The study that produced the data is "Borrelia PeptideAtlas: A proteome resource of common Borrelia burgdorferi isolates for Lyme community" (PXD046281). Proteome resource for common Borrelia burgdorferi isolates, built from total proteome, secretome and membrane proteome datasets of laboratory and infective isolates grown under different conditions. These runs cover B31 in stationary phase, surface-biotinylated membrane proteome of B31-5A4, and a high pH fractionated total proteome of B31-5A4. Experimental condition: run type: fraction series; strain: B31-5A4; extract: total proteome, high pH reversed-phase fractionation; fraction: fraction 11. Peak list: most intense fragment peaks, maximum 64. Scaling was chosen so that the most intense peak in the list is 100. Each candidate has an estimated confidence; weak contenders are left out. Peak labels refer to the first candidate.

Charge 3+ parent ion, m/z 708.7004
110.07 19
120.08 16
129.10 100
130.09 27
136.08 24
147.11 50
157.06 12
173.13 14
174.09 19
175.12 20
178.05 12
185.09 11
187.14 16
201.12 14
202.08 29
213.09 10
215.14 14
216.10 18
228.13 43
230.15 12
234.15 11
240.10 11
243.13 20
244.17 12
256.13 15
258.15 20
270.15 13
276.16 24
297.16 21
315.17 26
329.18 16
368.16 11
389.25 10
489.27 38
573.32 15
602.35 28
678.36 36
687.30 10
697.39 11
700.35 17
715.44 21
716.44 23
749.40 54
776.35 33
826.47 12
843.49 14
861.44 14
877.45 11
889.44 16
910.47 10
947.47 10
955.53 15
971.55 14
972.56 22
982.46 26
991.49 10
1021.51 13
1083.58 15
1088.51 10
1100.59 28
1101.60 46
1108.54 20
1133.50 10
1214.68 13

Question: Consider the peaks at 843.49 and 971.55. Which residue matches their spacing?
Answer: They sit 128.06 apart, and that matches glutamine (Q) (residue mass 128.06).

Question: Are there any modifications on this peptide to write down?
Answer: Yes. What should be reported: phosphorylation on S7.

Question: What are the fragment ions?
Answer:
- y1-18, 129.10
- y1-17, 130.09
- y1, 147.11
- y2-18, 258.15
- y2, 276.16
- y4, 489.27
- y5, 602.35
- y6, 715.44
- y7-17, 826.47
- y7, 843.49
- y8, 971.55
- y9-17, 1083.58
- y9, 1100.59

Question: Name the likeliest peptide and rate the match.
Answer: LKEKMNS[+79.9663]LEQQIINVEK - 98%

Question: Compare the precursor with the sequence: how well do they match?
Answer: Theoretical m/z 708.6972; mass error +4.5 ppm.